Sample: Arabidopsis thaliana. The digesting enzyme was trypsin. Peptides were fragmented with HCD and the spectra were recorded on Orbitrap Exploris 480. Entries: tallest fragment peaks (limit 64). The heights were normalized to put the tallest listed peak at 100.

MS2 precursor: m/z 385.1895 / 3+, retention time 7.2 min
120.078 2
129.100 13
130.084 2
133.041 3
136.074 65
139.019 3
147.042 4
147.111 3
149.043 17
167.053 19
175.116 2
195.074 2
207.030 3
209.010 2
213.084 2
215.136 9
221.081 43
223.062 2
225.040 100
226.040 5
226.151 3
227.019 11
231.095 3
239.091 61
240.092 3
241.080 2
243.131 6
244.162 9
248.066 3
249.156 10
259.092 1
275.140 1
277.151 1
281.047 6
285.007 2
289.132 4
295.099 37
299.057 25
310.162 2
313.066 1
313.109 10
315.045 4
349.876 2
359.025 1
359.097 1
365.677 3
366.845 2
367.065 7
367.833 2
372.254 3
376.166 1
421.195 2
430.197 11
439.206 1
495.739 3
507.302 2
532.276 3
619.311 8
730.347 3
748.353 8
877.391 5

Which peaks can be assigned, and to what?
y1-18 129.100
y1-17 130.084
imm. C(cam) 133.041
imm. Y 136.074
y1 147.111
y2-18 226.151
y2 244.162
a2 249.156
b2 277.151
y5^2 310.162
y6-18^2 365.677
y3 372.254
y7-18^2 430.197
y7^2 439.206
y8^2 495.739
y4 532.276
y5 619.311
y6-18 730.347
y6 748.353
y7 877.391

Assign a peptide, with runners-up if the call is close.
- YLEESC[+57.0215]KPK | almost certain

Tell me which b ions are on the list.
b2.

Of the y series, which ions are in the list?
y1, y2, y3, y4, y5, y6, y7 and y8.

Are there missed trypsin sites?
No missed sites.